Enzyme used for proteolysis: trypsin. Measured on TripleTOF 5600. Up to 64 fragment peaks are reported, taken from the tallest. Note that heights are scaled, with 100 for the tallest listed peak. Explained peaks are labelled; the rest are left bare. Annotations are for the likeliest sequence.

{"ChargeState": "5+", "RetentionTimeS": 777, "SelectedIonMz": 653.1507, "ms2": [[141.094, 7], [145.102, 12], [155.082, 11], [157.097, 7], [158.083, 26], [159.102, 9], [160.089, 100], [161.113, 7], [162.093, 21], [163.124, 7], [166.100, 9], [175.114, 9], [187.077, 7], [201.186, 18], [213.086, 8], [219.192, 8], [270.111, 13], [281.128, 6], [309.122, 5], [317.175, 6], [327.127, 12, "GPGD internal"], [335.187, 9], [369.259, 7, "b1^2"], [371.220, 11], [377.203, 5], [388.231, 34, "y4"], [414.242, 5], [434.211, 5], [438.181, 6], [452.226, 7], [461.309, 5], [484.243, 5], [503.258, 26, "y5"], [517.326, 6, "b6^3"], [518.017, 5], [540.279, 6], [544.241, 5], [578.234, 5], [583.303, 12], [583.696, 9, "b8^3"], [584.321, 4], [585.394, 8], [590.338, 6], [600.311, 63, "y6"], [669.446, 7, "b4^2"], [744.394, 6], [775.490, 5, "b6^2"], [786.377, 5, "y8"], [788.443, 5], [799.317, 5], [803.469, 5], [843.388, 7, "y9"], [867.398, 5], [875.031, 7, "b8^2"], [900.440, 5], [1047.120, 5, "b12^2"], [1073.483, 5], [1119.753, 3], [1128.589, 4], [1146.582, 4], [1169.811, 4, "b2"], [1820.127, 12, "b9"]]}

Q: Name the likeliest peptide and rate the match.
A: (itraq8)-K(itraq8)K(itraq8)PAPDAQAESGPGDGGGEPDGGVR, firm

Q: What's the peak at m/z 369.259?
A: Assignment for m/z 369.259: b1^2, i.e. the first residue (K), charge 2+.

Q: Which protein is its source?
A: La-related protein 1 (Larp1, Q6ZQ58), residues 26 to 50.

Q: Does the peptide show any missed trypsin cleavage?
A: It contains 1, located after K1.